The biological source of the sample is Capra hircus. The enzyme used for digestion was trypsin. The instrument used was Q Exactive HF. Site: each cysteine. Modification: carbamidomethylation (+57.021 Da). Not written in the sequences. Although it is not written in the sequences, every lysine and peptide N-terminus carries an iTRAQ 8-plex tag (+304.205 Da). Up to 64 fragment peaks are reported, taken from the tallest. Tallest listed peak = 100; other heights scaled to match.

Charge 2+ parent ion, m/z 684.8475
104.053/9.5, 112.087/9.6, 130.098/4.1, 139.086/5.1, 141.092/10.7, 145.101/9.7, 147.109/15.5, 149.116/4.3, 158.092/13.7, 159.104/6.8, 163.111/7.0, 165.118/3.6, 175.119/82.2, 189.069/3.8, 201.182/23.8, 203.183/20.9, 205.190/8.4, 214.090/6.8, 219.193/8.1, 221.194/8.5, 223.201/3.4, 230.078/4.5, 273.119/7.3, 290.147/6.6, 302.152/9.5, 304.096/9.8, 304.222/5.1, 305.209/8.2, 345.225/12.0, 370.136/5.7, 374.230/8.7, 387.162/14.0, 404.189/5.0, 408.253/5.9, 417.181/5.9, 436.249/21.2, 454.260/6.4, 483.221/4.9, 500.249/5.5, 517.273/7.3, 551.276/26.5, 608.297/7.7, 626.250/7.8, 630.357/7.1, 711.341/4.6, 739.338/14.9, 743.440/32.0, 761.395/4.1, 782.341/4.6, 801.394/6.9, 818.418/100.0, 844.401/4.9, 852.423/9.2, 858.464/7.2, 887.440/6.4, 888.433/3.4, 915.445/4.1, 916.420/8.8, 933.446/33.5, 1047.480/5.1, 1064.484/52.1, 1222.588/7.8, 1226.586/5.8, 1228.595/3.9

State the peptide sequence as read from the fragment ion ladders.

At charge 2+, a precursor m/z of 684.8475 gives a neutral mass of 1367.680 Da.

The y series is read from the C-terminus and starts from water plus a proton (19.018):
y1 175.119: +156.101 = R
y2 290.147: +115.028 = D
y3 404.189: +114.042 = N
y4 517.273: +113.084 = L/I
y5 630.357: +113.084 = L/I
y6 761.395: +131.038 = M
y7 818.418: +57.023 = G
y8 933.446: +115.028 = perhaps D
From the end of the y ladder to the whole peptide (MH+): 435.24 = M with the terminal +304.21

We read the b series from the N-terminus, starting from a proton (1.007):
b1 436.249: +435.242 = M with the terminal +304.21
b2 551.276: +115.027 = perhaps D
b3 608.297: +57.021 = G
b4 739.338: +131.041 = M
b5 852.423: +113.085 = L/I

Result: M(115.027 Da)GMLLNDR, incomplete where a mass is shown. Each L may be isoleucine.

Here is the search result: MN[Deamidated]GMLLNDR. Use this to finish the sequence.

115.027: N[Deamidated], 115.027 by calculation
Whole peptide: calculated 1367.684 Da, measured 1367.680.

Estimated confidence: almost certain
Assigned peaks: 104.053 M immonium, 112.087 R-NH3 immonium, 158.092 y1-NH3, 175.119 y1, 189.069 int(GM), 230.078 int(ND), 273.119 y2-NH3, 290.147 y2, 302.152 int(GML), 304.096 int(N[Deamidated]GM), 387.162 y3-NH3, 404.189 y3, 408.253 a1, 417.181 int(N[Deamidated]GML), 436.249 b1, 500.249 y4-NH3, 517.273 y4, 551.276 b2, 608.297 b3, 630.357 y5, 711.341 a4, 739.338 b4, 761.395 y6, 801.394 y7-NH3, 818.418 y7, 852.423 b5, 915.445 y8-H2O, 916.420 y8-NH3, 933.446 y8